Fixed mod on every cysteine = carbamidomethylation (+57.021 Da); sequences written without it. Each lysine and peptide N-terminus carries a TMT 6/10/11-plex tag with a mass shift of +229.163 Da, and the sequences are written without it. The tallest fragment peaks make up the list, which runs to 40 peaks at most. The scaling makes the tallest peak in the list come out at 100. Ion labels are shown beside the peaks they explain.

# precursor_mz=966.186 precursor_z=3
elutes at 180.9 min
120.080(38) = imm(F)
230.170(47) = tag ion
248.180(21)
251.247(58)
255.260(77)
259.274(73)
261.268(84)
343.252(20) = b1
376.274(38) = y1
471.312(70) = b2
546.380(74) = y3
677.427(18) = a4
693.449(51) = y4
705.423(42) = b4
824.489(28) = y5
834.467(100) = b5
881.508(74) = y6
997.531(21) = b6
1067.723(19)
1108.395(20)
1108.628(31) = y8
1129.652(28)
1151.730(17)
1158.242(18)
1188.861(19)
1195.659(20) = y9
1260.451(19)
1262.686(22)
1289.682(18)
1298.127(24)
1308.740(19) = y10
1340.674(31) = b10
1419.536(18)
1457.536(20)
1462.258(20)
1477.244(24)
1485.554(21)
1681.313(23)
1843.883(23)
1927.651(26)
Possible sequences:
1) LQPHEYQGGTFTISNLGMFGIK (confidence 0.99)
Modified residues: only the fixed ones | Elemental formula: C127[13C]8H208N30[15N]2O36S | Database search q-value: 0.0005 | Source protein: Acetyltransferase component of pyruvate dehydrogenase complex (MGAL_10B087080, A0A8B6D7A5) | Organism: Mytilus galloprovincialis | Neutral mass: 2895.536 Da | Stretches of unproven order: P3-H4, Q7-T10, F11-T12, N15-L16, G20-I21

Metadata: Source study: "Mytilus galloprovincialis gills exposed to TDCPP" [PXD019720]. Sample from Mytilus galloprovincialis. Enzyme: trypsin. Note that the instrument was LTQ Orbitrap Elite.